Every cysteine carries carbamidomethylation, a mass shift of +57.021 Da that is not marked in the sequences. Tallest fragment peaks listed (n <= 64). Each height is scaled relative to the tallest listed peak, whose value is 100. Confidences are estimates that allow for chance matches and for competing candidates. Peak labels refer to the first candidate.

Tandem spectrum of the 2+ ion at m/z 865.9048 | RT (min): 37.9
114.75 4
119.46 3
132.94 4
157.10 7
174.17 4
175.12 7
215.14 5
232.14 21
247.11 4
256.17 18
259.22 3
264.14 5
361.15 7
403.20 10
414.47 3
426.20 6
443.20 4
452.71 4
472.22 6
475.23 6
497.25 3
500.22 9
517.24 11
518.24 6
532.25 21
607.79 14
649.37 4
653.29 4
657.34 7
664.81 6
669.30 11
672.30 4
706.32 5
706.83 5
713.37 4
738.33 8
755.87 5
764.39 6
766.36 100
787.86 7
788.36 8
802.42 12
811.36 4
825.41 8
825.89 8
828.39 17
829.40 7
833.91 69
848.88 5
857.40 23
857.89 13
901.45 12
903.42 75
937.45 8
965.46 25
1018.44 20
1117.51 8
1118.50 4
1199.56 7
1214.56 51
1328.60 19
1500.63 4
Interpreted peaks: y1 = 175.12, y2 = 232.14, y5 = 475.23, y6 = 532.25, y7 = 669.30, y8 = 766.36, y9 = 903.42, y10 = 1018.44, y11 = 1117.51, y12 = 1214.56, y12++ = 607.79, y13 = 1328.60, y13++ = 664.81, y14++ = 738.33, y15++ = 787.86, b2 = 157.10, b3 = 256.17, b4 = 403.20, b5 = 517.24, b7 = 713.37, b8 = 828.39, b9 = 965.46, b11 = 1199.56, y9-H2O++ = 443.20, y14-CH4SO++ = 706.32, b5-NH3 = 500.22, b7-CH4SO = 649.37, b8-CH4SO = 764.39, b8-NH3 = 811.36, b9-CH4SO = 901.45, a9 = 937.45, p-CH4SO++ = 833.91, int. VM(+15.99) = 247.11, int. NPVD = 426.20, y15++ M+1 = 788.36
Leading candidate: GVVM(+15.99)NPVDHPHGGGEGR
Estimated probability: 99%
Runners-up: -
Chemical formula: C71H111N25O24S
Share of listed intensity explained: 78%
Bond coverage: 13 of 16
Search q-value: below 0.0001
Residues the ladder does not order: G1-V2, G13-E15

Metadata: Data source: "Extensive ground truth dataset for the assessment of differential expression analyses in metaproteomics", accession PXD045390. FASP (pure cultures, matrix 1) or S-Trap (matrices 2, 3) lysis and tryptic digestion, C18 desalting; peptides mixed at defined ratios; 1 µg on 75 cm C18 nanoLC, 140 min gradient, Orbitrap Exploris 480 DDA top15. Enzyme used for proteolysis: trypsin. Note that the data were acquired on Orbitrap Exploris 480 with HCD fragmentation.